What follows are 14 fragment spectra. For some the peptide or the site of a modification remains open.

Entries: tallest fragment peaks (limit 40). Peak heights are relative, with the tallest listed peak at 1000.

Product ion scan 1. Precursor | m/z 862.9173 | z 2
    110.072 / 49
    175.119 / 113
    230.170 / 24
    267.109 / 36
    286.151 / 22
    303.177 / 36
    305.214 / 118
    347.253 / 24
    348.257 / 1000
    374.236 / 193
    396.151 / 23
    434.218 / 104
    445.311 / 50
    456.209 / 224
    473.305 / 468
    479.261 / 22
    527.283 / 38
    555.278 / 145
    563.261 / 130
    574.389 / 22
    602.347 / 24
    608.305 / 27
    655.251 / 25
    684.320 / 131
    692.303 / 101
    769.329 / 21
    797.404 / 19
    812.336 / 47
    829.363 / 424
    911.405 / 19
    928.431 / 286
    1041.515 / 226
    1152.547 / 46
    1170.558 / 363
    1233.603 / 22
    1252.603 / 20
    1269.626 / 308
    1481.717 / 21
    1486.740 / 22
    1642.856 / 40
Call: (+304.21)-C(+47.98)VELVHEEMQR - fairly high, 90%
Mass error: +0.4 ppm; Source protein: Dynamin-1-like protein (DNM1L, O00429); Order not fixed by the main ion series: none
Fragment matches:
| m/z | ion |
|---|---|
| 110.072 | immonium H |
| 175.119 | y1 |
| 267.109 | internal-HE |
| 286.151 | y2-NH3 |
| 303.177 | y2 |
| 305.214 | whole tag |
| 396.151 | internal-HEE |
| 434.218 | y3 |
| 456.209 | b1 |
| 479.261 | internal-ELVH |
| 527.283 | a2 |
| 555.278 | b2 |
| 563.261 | y4 |
| 684.320 | b3 |
| 692.303 | y5 |
| 797.404 | b4 |
| 812.336 | y6-NH3 |
| 829.363 | y6 |
| 911.405 | y7-NH3 |
| 928.431 | y7 |
| 1041.515 | y8 |
| 1152.547 | y9-H2O |
| 1170.558 | y9 |
| 1252.603 | y10-NH3 |
| 1269.626 | y10 |

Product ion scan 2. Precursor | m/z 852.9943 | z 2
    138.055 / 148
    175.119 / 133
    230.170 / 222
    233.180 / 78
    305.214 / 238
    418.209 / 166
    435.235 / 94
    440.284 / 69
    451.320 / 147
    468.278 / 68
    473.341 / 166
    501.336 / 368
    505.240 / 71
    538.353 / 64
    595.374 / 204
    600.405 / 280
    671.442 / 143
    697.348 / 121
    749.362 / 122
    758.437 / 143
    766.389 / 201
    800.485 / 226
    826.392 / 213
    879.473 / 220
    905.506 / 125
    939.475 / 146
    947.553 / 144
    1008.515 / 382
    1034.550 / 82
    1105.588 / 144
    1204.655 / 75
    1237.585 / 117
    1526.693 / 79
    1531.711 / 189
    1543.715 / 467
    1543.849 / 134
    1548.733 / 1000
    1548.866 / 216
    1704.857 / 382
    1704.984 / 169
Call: (+304.21)-PVVAEFYGSK(+304.21) - high, 99%
Mass error: -0.2 ppm; Source protein: Serotransferrin (TF, P02787); Order not fixed by the main ion series: P1-V2
Fragment matches:
| m/z | ion |
|---|---|
| 305.214 | whole tag |
| 451.320 | y1 |
| 473.341 | a2 |
| 501.336 | b2 |
| 538.353 | y2 |
| 595.374 | y3 |
| 600.405 | b3 |
| 671.442 | b4 |
| 758.437 | y4 |
| 800.485 | b5 |
| 905.506 | y5 |
| 947.553 | b6 |
| 1034.550 | y6 |
| 1105.588 | y7 |
| 1204.655 | y8 |
| 1704.984 | parent |

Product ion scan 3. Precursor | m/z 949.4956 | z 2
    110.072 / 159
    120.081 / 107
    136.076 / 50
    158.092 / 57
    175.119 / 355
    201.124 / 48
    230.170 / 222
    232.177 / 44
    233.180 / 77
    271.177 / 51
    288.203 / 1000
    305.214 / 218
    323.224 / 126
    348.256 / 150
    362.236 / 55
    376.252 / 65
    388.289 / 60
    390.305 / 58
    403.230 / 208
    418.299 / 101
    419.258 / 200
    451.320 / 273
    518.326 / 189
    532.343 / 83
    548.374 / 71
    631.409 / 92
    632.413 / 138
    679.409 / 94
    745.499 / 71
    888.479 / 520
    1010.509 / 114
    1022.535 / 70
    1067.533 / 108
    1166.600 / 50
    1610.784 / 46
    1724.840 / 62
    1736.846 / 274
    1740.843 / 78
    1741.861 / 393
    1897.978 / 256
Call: (+304.21)-GGLFSEDGVTLDDIR - high, 99%
Mass error: +0.7 ppm; Source protein: Serine/threonine-protein phosphatase 5 (PPP5C, P53041); Order not fixed by the main ion series: S5-D7, T10-D12
Fragment matches:
| m/z | ion |
|---|---|
| 120.081 | immonium F |
| 158.092 | y1-NH3 |
| 175.119 | y1 |
| 201.124 | internal-VT |
| 271.177 | y2-NH3 |
| 288.203 | y2 |
| 305.214 | whole tag |
| 362.236 | b1 |
| 403.230 | y3 |
| 419.258 | b2 |
| 532.343 | b3 |
| 679.409 | b4 |
| 888.479 | y8 |
| 1010.509 | b7 |
| 1067.533 | b8 |
| 1166.600 | b9 |
| 1610.784 | b13 |
| 1897.978 | parent |

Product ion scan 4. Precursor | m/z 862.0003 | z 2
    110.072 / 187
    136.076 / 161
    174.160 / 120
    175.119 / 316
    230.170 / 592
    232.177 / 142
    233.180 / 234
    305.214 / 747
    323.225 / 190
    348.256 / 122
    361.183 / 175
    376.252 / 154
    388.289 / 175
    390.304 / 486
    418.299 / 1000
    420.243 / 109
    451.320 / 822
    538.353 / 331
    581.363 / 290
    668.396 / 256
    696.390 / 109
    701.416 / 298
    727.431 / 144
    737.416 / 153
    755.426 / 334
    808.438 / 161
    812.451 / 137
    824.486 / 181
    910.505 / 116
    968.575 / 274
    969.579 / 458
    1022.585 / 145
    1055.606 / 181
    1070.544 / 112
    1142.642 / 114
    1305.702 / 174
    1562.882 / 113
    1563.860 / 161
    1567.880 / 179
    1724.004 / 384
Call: (+304.21)-IYSSPGLYSK(+304.21) - high, 99%
Mass error: +0.7 ppm; Source protein: Fermitin family homolog 2 (FERMT2, Q96AC1); Order not fixed by the main ion series: P5-L7
Fragment matches:
| m/z | ion |
|---|---|
| 136.076 | immonium Y |
| 305.214 | whole tag |
| 390.304 | a1 |
| 418.299 | b1 |
| 451.320 | y1 |
| 538.353 | y2 |
| 581.363 | b2 |
| 668.396 | b3 |
| 701.416 | y3 |
| 727.431 | a4 |
| 737.416 | b4-H2O |
| 755.426 | b4 |
| 968.575 | y6 |
| 1022.585 | b7 |
| 1055.606 | y7 |
| 1142.642 | y8 |
| 1305.702 | y9 |

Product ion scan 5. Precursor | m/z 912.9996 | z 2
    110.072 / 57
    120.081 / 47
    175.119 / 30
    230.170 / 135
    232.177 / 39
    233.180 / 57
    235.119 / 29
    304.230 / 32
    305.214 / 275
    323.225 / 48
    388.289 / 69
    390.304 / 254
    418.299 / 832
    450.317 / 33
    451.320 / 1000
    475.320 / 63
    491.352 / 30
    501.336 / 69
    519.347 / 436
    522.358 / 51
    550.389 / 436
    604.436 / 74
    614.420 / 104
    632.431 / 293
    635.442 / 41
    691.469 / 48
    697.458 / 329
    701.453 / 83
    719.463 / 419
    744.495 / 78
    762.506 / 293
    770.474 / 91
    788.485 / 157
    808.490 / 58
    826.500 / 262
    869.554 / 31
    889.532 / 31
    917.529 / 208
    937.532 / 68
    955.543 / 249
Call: (+304.21)-LTLSC(+47.98)EEFVK(+304.21) - fairly high, 90%
Mass error: +0.6 ppm; Source protein: Persulfide dioxygenase ETHE1, mitochondrial (ETHE1, O95571); Order not fixed by the main ion series: none
Fragment matches:
| m/z | ion |
|---|---|
| 120.081 | immonium F |
| 305.214 | whole tag |
| 390.304 | a1 |
| 418.299 | b1 |
| 451.320 | y1 |
| 491.352 | a2 |
| 501.336 | b2-H2O |
| 519.347 | b2 |
| 550.389 | y2 |
| 604.436 | a3 |
| 614.420 | b3-H2O |
| 632.431 | b3 |
| 691.469 | a4 |
| 697.458 | y3 |
| 701.453 | b4-H2O |
| 719.463 | b4 |
| 808.490 | y4-H2O |
| 826.500 | y4 |
| 937.532 | y5-H2O |
| 955.543 | y5 |

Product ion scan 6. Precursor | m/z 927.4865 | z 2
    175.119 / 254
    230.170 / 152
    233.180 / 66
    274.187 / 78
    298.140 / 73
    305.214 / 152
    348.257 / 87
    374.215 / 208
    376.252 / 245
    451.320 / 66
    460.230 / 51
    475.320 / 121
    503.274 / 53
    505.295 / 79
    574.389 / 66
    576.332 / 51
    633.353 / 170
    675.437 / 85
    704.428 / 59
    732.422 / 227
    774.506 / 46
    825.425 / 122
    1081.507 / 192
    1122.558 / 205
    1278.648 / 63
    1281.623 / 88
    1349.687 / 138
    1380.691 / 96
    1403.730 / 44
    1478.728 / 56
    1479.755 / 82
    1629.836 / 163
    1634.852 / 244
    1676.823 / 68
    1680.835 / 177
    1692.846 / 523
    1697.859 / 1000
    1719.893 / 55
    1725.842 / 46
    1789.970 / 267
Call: (+304.21)-AEAGVPAEFSIW(+15.99)TR - medium, 70%; else anything else - very low, 30%
Fragment matches:
| m/z | ion |
|---|---|
| 175.119 | y1 |
| 298.140 | internal-PAE |
| 305.214 | whole tag |
| 348.257 | a1 |
| 376.252 | b1 |
| 460.230 | y3-H2O |
| 505.295 | b2 |
| 576.332 | b3 |
| 633.353 | b4 |
| 704.428 | a5 |
| 732.422 | b5 |
| 825.425 | y6 |
| 1122.558 | y9 |
| 1278.648 | y11 |
| 1349.687 | y12 |
| 1478.728 | y13 |

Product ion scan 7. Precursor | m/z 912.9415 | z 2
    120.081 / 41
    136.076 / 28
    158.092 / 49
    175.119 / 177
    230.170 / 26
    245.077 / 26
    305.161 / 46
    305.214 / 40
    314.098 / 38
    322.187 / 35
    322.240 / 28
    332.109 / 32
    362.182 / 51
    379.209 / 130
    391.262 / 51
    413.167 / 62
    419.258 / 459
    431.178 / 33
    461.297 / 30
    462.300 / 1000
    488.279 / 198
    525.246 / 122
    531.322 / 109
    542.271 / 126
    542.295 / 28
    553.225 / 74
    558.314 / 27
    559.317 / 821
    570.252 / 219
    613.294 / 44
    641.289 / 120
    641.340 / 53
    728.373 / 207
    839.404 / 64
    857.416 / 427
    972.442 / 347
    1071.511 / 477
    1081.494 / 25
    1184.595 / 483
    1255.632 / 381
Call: (+304.21)-NC(+47.98)AIVDESVYGFR - fairly high, 90%
Mass error: -0.0 ppm; Source protein: Titin (TTN, Q8WZ42); Order not fixed by the main ion series: none
Fragment matches:
| m/z | ion |
|---|---|
| 120.081 | immonium F |
| 136.076 | immonium Y |
| 158.092 | y1-NH3 |
| 175.119 | y1 |
| 245.077 | internal-DE |
| 305.161 | y2-NH3 |
| 305.214 | whole tag |
| 314.098 | internal-DES-H2O |
| 322.187 | y2 |
| 332.109 | internal-DES |
| 362.182 | y3-NH3 |
| 379.209 | y3 |
| 391.262 | a1 |
| 419.258 | b1 |
| 431.178 | internal-VDES |
| 525.246 | y4-NH3 |
| 542.271 | y4 |
| 553.225 | b2-NH3 |
| 570.252 | b2 |
| 613.294 | a3 |
| 641.289 | b3 |
| 641.340 | y5 |
| 728.373 | y6 |
| 839.404 | y7-H2O |
| 857.416 | y7 |
| 972.442 | y8 |
| 1071.511 | y9 |
| 1184.595 | y10 |
| 1255.632 | y11 |

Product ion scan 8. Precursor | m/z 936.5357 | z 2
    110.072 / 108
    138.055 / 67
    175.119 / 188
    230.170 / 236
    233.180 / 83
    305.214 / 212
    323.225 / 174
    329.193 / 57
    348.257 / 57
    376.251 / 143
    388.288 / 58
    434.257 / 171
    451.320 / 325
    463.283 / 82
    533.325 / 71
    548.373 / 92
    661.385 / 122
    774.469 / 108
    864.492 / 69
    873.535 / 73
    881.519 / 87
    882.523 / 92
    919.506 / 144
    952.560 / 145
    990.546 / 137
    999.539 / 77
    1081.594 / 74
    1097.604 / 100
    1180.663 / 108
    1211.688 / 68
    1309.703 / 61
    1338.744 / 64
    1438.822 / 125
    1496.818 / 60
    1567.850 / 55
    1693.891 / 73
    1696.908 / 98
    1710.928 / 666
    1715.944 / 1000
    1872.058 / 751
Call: (+304.21)-ASVEVEAPPSVVLNR isolated at M+1 - high, 99%
Source protein: StAR-related lipid transfer protein 13 (STARD13, Q9Y3M8); Order not fixed by the main ion series: P8-N14
Fragment matches:
| m/z | ion |
|---|---|
| 175.119 | y1 |
| 305.214 | whole tag |
| 348.257 | a1 |
| 376.251 | b1 |
| 463.283 | b2 |
| 864.492 | y8-NH3 |
| 881.519 | y8 |
| 882.523 | y8 isotope |
| 919.506 | b6 |
| 952.560 | y9 |
| 990.546 | b7 |
| 1081.594 | y10 |
| 1180.663 | y11 |
| 1309.703 | y12 |

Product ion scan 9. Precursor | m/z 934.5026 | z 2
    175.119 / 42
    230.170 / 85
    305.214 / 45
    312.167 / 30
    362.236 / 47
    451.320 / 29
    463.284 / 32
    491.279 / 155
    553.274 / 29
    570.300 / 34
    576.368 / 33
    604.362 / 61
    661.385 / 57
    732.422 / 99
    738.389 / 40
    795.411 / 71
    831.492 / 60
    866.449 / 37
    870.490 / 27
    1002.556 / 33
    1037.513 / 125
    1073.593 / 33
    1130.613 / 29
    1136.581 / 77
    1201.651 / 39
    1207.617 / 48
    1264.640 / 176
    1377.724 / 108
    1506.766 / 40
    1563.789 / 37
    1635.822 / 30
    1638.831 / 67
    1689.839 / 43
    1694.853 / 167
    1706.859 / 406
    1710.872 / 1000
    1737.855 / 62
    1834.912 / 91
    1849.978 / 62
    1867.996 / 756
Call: (+304.21)-GEIGAVGNAGPAGP(+15.99)AGPR - medium, 65%; else (+304.21)-GEIGAVGNAGPAGPAGP(+15.99)R - very low, 5%; else anything else - very low, 30%
Fragment matches, assuming the first:
| m/z | ion |
|---|---|
| 175.119 | y1 |
| 305.214 | whole tag |
| 312.167 | y3-NH3 |
| 362.236 | b1 |
| 463.284 | a2 |
| 491.279 | b2 |
| 553.274 | y6-NH3 |
| 570.300 | y6 |
| 576.368 | a3 |
| 604.362 | b3 |
| 661.385 | b4 |
| 732.422 | b5 |
| 738.389 | y8 |
| 795.411 | y9 |
| 831.492 | b6 |
| 866.449 | y10 |
| 1002.556 | b8 |
| 1037.513 | y12 |
| 1073.593 | b9 |
| 1130.613 | b10 |
| 1136.581 | y13 |
| 1207.617 | y14 |
| 1264.640 | y15 |
| 1377.724 | y16 |
| 1506.766 | y17 |
| 1867.996 | parent |

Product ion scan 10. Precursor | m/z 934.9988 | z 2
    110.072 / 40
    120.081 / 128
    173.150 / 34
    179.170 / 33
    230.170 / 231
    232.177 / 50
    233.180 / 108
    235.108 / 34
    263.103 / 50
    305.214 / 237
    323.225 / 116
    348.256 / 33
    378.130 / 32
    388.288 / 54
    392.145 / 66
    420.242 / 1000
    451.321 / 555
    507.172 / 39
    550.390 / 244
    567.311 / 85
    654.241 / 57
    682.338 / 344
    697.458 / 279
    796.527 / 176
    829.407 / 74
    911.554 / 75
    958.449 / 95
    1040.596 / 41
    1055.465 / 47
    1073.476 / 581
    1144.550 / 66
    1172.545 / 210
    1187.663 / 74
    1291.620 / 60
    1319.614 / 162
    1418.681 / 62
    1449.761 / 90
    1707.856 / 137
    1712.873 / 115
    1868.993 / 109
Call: (+304.21)-N(+0.98)FDFEDVFVK(+304.21) - high, 99%
Mass error: -1.2 ppm; Source protein: NADH dehydrogenase [ubiquinone] 1 alpha subcomplex subunit 9, mitochondrial (NDUFA9, Q16795); Order not fixed by the main ion series: none
Fragment matches:
| m/z | ion |
|---|---|
| 120.081 | immonium F |
| 235.108 | internal-FD-CO |
| 263.103 | internal-FD |
| 305.214 | whole tag |
| 392.145 | internal-DFE |
| 420.242 | b1 |
| 451.321 | y1 |
| 507.172 | internal-DFED |
| 550.390 | y2 |
| 567.311 | b2 |
| 682.338 | b3 |
| 697.458 | y3 |
| 796.527 | y4 |
| 829.407 | b4 |
| 911.554 | y5 |
| 958.449 | b5 |
| 1040.596 | y6 |
| 1055.465 | b6-H2O |
| 1073.476 | b6 |
| 1144.550 | a7 |
| 1172.545 | b7 |
| 1187.663 | y7 |
| 1291.620 | a8 |
| 1319.614 | b8 |
| 1418.681 | b9 |
| 1449.761 | y9 |
| 1868.993 | parent |

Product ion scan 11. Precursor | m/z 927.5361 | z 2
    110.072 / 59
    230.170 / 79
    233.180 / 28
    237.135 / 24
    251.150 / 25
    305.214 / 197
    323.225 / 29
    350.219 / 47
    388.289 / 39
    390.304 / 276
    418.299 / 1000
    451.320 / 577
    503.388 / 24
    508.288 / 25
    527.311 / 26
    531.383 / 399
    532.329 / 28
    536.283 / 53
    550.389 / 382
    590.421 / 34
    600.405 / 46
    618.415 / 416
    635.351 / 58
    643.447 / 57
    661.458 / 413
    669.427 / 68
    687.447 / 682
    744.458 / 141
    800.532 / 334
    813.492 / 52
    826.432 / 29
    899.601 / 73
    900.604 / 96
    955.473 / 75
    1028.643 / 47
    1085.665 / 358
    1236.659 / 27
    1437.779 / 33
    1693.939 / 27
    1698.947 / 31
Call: (+304.21)-ILSC(+47.98)GEVIHVK(+304.21) - fairly high, 90%
Mass error: -0.1 ppm; Source protein: Inorganic pyrophosphatase 2, mitochondrial (PPA2, Q9H2U2); Order not fixed by the main ion series: none
Fragment matches:
| m/z | ion |
|---|---|
| 110.072 | immonium H |
| 237.135 | internal-HV |
| 251.150 | internal-IH |
| 305.214 | whole tag |
| 350.219 | internal-VIH |
| 390.304 | a1 |
| 418.299 | b1 |
| 451.320 | y1 |
| 503.388 | a2 |
| 531.383 | b2 |
| 550.389 | y2 |
| 590.421 | a3 |
| 600.405 | b3-H2O |
| 618.415 | b3 |
| 687.447 | y3 |
| 800.532 | y4 |
| 826.432 | b5 |
| 899.601 | y5 |
| 955.473 | b6 |
| 1028.643 | y6 |
| 1085.665 | y7 |
| 1236.659 | y8 |

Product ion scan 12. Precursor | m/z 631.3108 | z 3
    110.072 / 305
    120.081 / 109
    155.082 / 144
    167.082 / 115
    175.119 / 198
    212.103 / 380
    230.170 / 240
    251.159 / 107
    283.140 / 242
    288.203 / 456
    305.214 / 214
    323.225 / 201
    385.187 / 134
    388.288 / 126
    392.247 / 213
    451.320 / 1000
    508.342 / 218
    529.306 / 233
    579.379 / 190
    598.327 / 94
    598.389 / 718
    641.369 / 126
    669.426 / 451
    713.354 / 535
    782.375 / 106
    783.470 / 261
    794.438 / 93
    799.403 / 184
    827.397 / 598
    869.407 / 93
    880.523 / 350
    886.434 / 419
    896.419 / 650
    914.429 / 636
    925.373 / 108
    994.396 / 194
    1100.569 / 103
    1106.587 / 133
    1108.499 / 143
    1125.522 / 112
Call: (+304.21)-SHS(+79.97)DNSPNAFK(+304.21) - high, 98%
Mass error: -0.9 ppm; Source protein: Sorbin and SH3 domain-containing protein 2 (SORBS2, O94875); Order not fixed by the main ion series: S3-N5
Fragment matches:
| m/z | ion |
|---|---|
| 110.072 | immonium H |
| 120.081 | immonium F |
| 212.103 | internal-PN |
| 283.140 | internal-PNA |
| 305.214 | whole tag |
| 392.247 | b1 |
| 451.320 | y1 |
| 529.306 | b2 |
| 598.327 | b3-H3PO4 |
| 598.389 | y2 |
| 669.426 | y3 |
| 713.354 | b4-H3PO4 |
| 783.470 | y4 |
| 827.397 | b5-H3PO4 |
| 880.523 | y5 |
| 914.429 | b6-H3PO4 |
| 925.373 | b5 |
| 994.396 | b6-H2O |
| 1125.522 | b8-H3PO4 |

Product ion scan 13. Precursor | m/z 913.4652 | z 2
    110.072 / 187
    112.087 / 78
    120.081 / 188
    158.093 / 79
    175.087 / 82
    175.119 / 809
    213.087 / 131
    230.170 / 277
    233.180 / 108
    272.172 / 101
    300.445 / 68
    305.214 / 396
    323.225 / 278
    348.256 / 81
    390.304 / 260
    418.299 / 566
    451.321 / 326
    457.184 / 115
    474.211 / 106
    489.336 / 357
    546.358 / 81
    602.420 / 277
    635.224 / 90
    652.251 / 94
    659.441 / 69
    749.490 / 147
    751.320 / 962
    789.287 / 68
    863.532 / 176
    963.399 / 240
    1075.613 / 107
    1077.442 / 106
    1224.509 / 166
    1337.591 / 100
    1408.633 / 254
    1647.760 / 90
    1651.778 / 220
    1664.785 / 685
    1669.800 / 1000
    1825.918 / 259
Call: (+304.21)-LALFNPDVC(+57.02)W(+15.99)DR - medium, 75%; else anything else - very low, 25%
Fragment matches:
| m/z | ion |
|---|---|
| 112.087 | immonium R-NH3 |
| 120.081 | immonium F |
| 158.093 | y1-NH3 |
| 175.119 | y1 |
| 213.087 | internal-PD |
| 305.214 | whole tag |
| 390.304 | a1 |
| 418.299 | b1 |
| 474.211 | y3-H2O |
| 489.336 | b2 |
| 602.420 | b3 |
| 635.224 | y4-NH3 |
| 652.251 | y4 |
| 749.490 | b4 |
| 751.320 | y5 |
| 789.287 | internal-PDVC(+57.02)W(+15.99)D |
| 863.532 | b5 |
| 963.399 | y7 |
| 1075.613 | b7 |
| 1077.442 | y8 |
| 1224.509 | y9 |
| 1337.591 | y10 |
| 1408.633 | y11 |
| 1825.918 | parent |

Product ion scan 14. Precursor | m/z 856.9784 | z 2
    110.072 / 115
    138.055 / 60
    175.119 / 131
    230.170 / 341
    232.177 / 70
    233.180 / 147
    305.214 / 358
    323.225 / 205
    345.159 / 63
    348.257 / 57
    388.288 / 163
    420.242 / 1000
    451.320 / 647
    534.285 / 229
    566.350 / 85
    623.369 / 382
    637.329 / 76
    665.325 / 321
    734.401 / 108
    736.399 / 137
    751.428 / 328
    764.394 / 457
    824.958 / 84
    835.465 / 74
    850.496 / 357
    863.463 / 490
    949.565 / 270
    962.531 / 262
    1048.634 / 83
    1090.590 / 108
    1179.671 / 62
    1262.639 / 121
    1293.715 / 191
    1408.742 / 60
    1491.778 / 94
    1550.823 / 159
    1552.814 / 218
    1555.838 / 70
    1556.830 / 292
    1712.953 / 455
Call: (+304.21)-N(+0.98)NMVVVQGDK(+304.21) - high, 99%
Mass error: -0.1 ppm; Source protein: Titin (TTN, Q8WZ42); Order not fixed by the main ion series: none
Fragment matches:
| m/z | ion |
|---|---|
| 305.214 | whole tag |
| 345.159 | internal-NMV |
| 420.242 | b1 |
| 451.320 | y1 |
| 534.285 | b2 |
| 566.350 | y2 |
| 623.369 | y3 |
| 637.329 | a3 |
| 665.325 | b3 |
| 734.401 | y4-NH3 |
| 736.399 | a4 |
| 751.428 | y4 |
| 764.394 | b4 |
| 835.465 | a5 |
| 850.496 | y5 |
| 863.463 | b5 |
| 949.565 | y6 |
| 962.531 | b6 |
| 1048.634 | y7 |
| 1090.590 | b7 |
| 1179.671 | y8 |
| 1262.639 | b9 |
| 1293.715 | y9 |
| 1712.953 | parent |

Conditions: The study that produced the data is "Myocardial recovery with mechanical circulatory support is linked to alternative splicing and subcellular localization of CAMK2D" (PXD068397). Organism: Homo sapiens. Proteolytic enzyme: trypsin. Data were collected on Q Exactive HF-X. These are deconvoluted peaks, so an ion of higher charge, the precursor included, can appear at its 1+ m/z.